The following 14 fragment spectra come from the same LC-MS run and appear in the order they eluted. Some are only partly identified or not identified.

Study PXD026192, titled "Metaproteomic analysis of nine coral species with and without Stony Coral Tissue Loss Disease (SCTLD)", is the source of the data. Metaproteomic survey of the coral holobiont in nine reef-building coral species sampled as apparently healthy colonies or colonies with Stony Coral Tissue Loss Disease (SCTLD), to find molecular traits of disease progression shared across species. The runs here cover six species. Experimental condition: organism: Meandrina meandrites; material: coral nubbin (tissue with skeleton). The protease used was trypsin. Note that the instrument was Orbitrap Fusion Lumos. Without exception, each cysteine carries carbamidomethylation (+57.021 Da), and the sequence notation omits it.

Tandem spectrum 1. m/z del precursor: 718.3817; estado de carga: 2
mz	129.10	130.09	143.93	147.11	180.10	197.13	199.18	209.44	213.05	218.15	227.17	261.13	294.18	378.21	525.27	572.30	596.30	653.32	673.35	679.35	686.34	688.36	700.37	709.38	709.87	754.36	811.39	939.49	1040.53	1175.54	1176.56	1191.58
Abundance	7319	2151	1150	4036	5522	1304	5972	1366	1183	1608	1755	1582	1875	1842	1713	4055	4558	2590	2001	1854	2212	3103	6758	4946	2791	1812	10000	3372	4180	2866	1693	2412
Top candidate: not identified

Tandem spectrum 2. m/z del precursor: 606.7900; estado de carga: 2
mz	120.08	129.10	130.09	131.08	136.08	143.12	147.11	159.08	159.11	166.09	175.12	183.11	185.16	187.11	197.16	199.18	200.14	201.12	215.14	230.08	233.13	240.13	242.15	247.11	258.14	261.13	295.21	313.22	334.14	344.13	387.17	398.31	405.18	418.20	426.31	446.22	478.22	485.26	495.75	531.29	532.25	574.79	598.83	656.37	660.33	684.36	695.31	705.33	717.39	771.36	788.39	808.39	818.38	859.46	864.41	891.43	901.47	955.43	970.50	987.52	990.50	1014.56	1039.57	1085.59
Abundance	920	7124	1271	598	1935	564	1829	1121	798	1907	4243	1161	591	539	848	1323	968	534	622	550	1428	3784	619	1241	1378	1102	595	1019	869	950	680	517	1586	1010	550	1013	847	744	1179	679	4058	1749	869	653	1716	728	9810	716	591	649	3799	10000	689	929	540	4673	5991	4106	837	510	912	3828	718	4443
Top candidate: EKM[Oxidation]IYMPER (low)
Labelled peaks:
808.39,y6
695.31,y5
891.43,y7-CH4SO
175.12,y1
955.43,y7
532.25,y4
240.13,b2-H2O
136.08,Imm-Y
574.79,precursor-CH4SO^2
405.18,b3
258.14,b2
446.22,y7-CH4SO^2
478.22,y7^2
387.17,b3-H2O

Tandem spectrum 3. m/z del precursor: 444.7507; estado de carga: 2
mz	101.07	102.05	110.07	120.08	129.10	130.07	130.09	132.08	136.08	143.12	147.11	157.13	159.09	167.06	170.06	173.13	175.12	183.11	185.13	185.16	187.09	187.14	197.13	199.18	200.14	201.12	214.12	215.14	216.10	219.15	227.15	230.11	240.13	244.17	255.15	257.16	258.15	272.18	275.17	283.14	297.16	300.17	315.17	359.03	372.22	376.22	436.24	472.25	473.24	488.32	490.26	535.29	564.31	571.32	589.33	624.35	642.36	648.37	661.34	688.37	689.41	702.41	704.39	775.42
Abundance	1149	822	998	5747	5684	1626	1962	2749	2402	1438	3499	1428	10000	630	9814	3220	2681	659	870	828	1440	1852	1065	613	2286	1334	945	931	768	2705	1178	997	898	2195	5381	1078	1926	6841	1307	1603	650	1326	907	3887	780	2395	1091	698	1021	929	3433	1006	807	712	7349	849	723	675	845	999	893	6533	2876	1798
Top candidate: WLVNTQK (very high)
Mods: none
Intensity explained: 42%
Labelled peaks:
159.09,Imm-W
589.33,y5
272.18,a2
702.41,y6
129.10,y1-H2O
147.11,y1
490.26,y4
376.22,y3
130.09,y1-NH3
258.15,y2-NH3
300.17,b2
275.17,y2
101.07,Imm-Q
257.16,y2-H2O
473.24,y4-NH3
315.17,int(VNT)
571.32,y5-H2O
472.25,y4-H2O
297.16,int(VNT-H2O)

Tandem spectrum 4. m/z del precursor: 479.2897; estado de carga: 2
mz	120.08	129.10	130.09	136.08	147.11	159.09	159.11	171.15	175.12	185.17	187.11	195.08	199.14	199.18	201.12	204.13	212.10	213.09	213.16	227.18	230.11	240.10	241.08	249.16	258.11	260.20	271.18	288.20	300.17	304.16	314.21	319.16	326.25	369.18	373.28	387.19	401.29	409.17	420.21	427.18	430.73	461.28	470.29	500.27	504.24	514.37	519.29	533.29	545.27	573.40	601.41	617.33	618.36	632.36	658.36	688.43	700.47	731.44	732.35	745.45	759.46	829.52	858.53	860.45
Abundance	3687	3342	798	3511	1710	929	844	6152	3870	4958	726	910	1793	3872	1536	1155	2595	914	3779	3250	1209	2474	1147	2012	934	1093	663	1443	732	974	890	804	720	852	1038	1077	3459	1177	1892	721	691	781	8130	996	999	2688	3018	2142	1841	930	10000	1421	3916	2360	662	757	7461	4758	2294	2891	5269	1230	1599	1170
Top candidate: QEVSLLIR (very high)
Mods: none
Intensity explained: 32%
Labelled peaks:
601.41,y5
470.29,precursor-H2O^2
700.47,y6
175.12,y1
401.29,y3
514.37,y4
240.10,b2-H2O
288.20,y2
829.52,y7
230.11,a2
241.08,b2-NH3
258.11,b2
314.21,int(SLL)
427.18,b4-NH3
271.18,y2-NH3

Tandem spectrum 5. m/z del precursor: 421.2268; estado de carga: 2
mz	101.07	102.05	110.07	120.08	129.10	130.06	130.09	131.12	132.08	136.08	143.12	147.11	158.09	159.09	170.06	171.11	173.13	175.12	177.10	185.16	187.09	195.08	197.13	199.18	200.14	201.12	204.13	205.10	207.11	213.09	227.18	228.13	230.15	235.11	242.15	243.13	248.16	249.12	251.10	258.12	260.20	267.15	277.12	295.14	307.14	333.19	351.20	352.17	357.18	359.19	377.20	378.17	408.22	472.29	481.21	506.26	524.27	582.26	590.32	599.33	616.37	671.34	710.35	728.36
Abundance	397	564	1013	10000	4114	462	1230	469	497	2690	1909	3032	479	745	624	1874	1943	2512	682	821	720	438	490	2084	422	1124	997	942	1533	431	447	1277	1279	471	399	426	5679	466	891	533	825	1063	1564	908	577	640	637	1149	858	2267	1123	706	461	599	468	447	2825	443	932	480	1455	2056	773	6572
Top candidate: LGFFETK (very high)
Mods: none
Intensity explained: 62%
Labelled peaks:
120.08,Imm-F
728.36,y6
248.16,y2
129.10,y1-H2O
147.11,y1
524.27,y4
359.19,y3-H2O
671.34,y5
143.12,a2
171.11,b2
277.12,int(FE)
230.15,y2-H2O
130.09,y1-NH3
352.17,int(GFF)
377.20,y3
267.15,int(FF-CO)
205.10,int(GF)
295.14,int(FF)
710.35,y6-H2O
378.17,int(FET)
177.10,int(GF-CO)
102.05,Imm-E
481.21,int(GFFE)
249.12,int(FE-CO)
506.26,y4-H2O

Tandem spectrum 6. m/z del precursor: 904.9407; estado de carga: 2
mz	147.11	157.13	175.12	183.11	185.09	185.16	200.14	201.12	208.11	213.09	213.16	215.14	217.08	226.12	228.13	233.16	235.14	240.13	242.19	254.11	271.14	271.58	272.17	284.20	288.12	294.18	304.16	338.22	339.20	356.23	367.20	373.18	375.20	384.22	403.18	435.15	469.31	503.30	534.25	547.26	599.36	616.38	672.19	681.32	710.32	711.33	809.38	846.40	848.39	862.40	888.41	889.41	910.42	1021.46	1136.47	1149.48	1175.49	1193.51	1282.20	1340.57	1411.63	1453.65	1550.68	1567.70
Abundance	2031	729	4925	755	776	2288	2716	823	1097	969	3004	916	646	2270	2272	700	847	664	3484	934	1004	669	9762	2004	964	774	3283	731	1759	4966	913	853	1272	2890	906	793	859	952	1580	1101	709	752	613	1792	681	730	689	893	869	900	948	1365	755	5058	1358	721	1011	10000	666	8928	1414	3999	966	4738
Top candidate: none found

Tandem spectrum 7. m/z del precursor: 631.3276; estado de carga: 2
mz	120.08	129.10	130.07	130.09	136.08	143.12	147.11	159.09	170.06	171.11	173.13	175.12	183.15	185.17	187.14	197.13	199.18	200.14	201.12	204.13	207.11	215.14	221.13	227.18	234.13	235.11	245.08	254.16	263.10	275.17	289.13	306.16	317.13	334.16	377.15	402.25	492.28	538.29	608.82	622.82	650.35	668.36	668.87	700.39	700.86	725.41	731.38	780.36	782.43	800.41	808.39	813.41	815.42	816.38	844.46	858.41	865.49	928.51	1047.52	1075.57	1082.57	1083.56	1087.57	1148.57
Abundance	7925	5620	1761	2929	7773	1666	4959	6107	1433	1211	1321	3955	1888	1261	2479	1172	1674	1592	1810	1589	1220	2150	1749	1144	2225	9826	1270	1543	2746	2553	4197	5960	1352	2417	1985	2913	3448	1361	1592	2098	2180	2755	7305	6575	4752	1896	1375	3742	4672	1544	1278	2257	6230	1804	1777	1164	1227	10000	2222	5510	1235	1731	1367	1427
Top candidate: ITSFYSAPFTK (high)
Mods: none
Intensity explained: 26%
Labelled peaks:
120.08,Imm-F
136.08,Imm-Y
129.10,y1-H2O
147.11,y1
492.28,y4
130.09,y1-NH3
187.14,a2
813.41,y7
1047.52,y9
650.35,y6
215.14,b2
622.82,precursor-NH3^2
1148.57,y10
197.13,b2-H2O

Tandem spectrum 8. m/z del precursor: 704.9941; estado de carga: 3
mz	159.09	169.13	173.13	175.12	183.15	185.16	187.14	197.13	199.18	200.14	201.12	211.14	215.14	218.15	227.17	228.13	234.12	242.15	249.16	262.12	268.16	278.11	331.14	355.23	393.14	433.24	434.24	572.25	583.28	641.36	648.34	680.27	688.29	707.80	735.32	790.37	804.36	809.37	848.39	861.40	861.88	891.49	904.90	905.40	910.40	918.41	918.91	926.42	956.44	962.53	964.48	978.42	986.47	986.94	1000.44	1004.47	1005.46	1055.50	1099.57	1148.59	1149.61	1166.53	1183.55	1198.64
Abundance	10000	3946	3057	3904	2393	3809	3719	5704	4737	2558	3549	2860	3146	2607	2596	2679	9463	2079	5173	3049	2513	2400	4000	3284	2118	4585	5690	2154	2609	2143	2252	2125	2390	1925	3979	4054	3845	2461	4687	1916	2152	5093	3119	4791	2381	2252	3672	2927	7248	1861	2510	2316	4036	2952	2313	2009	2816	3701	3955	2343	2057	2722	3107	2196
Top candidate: no reliable match

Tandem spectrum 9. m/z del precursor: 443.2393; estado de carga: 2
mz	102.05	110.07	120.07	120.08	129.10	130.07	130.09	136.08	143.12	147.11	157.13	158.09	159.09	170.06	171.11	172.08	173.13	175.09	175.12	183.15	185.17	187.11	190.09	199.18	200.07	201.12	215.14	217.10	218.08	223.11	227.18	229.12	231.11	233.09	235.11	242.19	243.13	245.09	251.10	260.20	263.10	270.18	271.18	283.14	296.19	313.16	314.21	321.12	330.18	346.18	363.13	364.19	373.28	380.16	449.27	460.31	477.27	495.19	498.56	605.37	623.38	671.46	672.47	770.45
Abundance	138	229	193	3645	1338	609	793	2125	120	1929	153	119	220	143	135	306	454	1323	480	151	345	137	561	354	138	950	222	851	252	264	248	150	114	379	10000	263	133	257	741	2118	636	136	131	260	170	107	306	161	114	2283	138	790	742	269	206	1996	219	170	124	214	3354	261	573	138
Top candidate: DFYSLIK (high)
Mods: none
Intensity explained: 79%
Labelled peaks:
235.11,a2
120.08,Imm-F
623.38,y5
346.18,int(YSL-H2O)
136.08,Imm-Y
260.20,y2
460.31,y4
147.11,y1
129.10,y1-H2O
201.12,int(SL)
130.09,y1-NH3
364.19,int(YSL)
373.28,y3
251.10,int(YS)
263.10,b2
173.13,int(SL-CO)
233.09,int(YS-H2O)
199.18,int(LI-CO)
314.21,int(SLI)
223.11,int(YS-CO)
242.19,y2-H2O
245.09,b2-H2O
227.18,int(LI)
477.27,int(YSLI)
605.37,y5-H2O
495.19,b4-H2O
296.19,int(SLI-H2O)

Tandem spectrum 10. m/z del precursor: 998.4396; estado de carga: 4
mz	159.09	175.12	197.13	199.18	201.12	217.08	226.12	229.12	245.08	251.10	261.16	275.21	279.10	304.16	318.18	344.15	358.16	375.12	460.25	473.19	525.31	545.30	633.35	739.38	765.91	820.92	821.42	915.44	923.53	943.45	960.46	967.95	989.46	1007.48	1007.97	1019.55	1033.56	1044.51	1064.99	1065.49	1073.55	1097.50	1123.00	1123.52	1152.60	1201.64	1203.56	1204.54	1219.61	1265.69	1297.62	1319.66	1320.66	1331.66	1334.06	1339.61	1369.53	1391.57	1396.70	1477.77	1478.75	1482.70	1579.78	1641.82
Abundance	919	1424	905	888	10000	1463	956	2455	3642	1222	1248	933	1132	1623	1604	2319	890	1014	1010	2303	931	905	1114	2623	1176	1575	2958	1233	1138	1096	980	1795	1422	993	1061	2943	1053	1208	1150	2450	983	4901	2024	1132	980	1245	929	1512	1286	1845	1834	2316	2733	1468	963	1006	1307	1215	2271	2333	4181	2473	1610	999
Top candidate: unknown

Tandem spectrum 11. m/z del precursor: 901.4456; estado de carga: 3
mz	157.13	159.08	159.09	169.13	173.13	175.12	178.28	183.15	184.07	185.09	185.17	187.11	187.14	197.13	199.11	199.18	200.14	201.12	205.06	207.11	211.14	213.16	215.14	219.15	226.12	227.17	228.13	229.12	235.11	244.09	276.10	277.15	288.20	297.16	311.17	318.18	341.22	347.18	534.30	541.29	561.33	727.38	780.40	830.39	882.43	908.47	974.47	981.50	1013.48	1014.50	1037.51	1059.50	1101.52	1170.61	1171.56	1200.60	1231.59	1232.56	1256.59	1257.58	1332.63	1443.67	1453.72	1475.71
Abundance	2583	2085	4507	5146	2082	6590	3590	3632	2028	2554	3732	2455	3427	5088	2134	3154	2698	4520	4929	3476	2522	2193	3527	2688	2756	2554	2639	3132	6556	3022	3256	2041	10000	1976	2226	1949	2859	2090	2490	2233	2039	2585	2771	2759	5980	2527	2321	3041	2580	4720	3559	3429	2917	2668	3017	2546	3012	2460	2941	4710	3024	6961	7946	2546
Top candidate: no confident match

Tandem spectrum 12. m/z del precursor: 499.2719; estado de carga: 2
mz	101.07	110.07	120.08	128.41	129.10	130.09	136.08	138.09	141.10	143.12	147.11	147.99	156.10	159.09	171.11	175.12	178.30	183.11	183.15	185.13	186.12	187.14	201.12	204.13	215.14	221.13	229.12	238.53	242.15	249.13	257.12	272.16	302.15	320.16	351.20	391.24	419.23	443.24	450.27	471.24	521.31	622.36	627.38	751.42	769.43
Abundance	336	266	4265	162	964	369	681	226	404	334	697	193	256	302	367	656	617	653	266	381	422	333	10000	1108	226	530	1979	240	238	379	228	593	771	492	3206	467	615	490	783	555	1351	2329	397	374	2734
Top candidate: DLFTAVFGK (very high)
Mods: none
Intensity explained: 80%
Labelled peaks:
201.12,a2
120.08,Imm-F
351.20,y3
769.43,y7
622.36,y6
229.12,b2
521.31,y5
204.13,y2
129.10,y1-H2O
450.27,y4
302.15,int(FTA-H2O)
147.11,y1
419.23,int(FTAV)
272.16,int(TAV)
221.13,int(FT-CO)
320.16,int(FTA)
186.12,y2-H2O
249.13,int(FT)
751.42,y7-H2O
130.09,y1-NH3
171.11,int(AV)
143.12,int(AV-CO)

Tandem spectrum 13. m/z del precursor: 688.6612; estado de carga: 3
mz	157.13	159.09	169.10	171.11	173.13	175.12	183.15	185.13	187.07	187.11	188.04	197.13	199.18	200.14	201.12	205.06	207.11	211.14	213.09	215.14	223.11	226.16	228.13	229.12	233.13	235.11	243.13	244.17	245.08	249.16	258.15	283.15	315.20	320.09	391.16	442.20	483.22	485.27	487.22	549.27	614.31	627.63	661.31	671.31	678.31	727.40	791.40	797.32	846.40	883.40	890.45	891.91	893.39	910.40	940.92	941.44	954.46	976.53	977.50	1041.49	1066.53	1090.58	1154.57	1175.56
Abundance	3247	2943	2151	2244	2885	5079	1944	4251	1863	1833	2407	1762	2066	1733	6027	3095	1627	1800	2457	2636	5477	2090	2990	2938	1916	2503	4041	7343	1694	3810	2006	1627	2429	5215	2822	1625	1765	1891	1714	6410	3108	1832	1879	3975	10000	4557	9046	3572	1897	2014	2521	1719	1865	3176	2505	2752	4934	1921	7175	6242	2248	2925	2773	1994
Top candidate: GM[Oxidation]DVSFSGILSYIESM[Oxidation]APK (very high)
Mods: oxidation on M2 and oxidation on M16
Intensity explained: 48%
Labelled peaks:
678.31,y6
791.40,y7
244.17,y2
977.50,y9-CH4SO
549.27,y5
1041.49,y9
223.11,y4-NH3^2
320.09,b3
954.46,y8
727.40,y7-CH4SO
797.32,b8
910.40,b9
614.31,y6-CH4SO
205.06,b2
1090.58,y10-CH4SO
1154.57,y10
315.20,y3
226.16,y2-H2O
258.15,int(SGI)
846.40,b9-CH4SO
485.27,y5-CH4SO
442.20,b5-CH4SO

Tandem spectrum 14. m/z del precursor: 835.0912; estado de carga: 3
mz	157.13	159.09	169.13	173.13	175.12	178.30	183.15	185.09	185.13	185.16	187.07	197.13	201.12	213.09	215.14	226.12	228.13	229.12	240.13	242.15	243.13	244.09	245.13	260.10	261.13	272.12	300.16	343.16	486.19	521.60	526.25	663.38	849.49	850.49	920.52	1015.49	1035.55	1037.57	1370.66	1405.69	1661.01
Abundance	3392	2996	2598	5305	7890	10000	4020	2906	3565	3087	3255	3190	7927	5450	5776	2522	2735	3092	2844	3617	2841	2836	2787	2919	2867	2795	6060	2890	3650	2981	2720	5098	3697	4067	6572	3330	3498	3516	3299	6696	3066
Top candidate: not identified